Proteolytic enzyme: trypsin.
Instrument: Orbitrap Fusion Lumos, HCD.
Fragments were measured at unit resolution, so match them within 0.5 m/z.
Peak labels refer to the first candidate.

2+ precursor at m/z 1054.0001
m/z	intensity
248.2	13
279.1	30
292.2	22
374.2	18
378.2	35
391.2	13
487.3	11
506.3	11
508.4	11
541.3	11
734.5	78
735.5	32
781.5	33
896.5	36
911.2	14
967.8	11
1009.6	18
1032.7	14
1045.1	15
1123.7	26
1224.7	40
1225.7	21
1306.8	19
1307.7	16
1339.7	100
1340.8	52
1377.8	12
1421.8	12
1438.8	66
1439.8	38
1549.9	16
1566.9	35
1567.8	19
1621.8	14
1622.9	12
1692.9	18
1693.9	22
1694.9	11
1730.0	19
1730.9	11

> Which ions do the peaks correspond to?
b2	279.1
b3	378.2
b4	541.3
y6	781.5
y7	896.5
y8	1009.6
prec-H2O(2+)	1045.1
y9	1123.7
y10	1224.7
y10 M+1	1225.7
y11	1339.7
y11 M+1	1340.8
y12-NH3	1421.8
y12	1438.8
y12 M+1	1439.8
y13-NH3	1549.9
y13	1566.9
y13 M+1	1567.8
y14	1730.0
y14 M+1	1730.9

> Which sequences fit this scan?
YDVYQVDTNIDTTQIYR (confident, 99%)

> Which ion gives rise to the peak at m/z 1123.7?
m/z: 1123.7 | Ion: y9 | Description: the last 9 residues (NIDTTQIYR), charge 1+

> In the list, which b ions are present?
b2, b3 and b4.